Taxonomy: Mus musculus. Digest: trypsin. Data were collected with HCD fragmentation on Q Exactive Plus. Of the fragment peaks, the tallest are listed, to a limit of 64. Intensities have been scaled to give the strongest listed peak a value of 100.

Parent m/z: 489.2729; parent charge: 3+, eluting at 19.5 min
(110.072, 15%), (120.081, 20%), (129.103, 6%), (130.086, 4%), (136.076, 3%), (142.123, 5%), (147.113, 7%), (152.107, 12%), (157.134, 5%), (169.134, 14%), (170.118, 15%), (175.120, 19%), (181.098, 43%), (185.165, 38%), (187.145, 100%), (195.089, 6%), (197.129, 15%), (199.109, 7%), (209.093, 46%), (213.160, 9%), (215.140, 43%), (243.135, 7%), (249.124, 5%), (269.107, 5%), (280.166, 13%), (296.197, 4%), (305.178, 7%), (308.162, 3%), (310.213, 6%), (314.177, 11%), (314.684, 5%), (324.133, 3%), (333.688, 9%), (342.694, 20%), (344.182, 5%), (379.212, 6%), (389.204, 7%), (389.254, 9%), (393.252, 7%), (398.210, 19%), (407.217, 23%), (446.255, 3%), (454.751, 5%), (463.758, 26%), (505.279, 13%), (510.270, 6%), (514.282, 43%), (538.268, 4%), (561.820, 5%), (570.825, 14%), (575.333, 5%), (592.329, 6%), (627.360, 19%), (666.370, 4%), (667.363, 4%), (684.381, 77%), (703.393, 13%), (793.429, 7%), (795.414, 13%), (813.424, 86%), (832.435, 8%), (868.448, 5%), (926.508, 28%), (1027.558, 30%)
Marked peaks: immonium H (110.072); int PV-CO (169.134); y1 (175.120); int VI-CO (185.165); int IT-CO (187.145); int GH (195.089); int PV (197.129); a2 (199.109); b2-H2O (209.093); int VI (213.160); int IT (215.140); int LE (243.135); y4-H2O 2+ (305.178); b3-H2O (308.162); int PVI (310.213); int EGH (324.133); y5-H2O 2+ (333.688); y5 2+ (342.694); int TLE (344.182); y2 (389.254); y6-H2O 2+ (398.210); y6 2+ (407.217); y7-H2O 2+ (454.751); y7 2+ (463.758); y8-H2O 2+ (505.279); int GHTK(hib) (510.270); y8 2+ (514.282); y9-H2O 2+ (561.820); y9 2+ (570.825); y4 (627.360); y5-H2O (666.370); y5 (684.381); y6-H2O (795.414); y6 (813.424); y7 (926.508); y8 (1027.558)
Peptide: EPVITLEGHTK(hib)R, 0.90
Modifications: hydroxyisobutyrylation on K11 | Elemental formula: C64H108N18O21 | Monoisotopic mass: 1464.7936 Da | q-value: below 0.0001 | Protein: Coronin-1A (Coro1a, O89053) | Species: Mus musculus | Observed mass: 1464.797 Da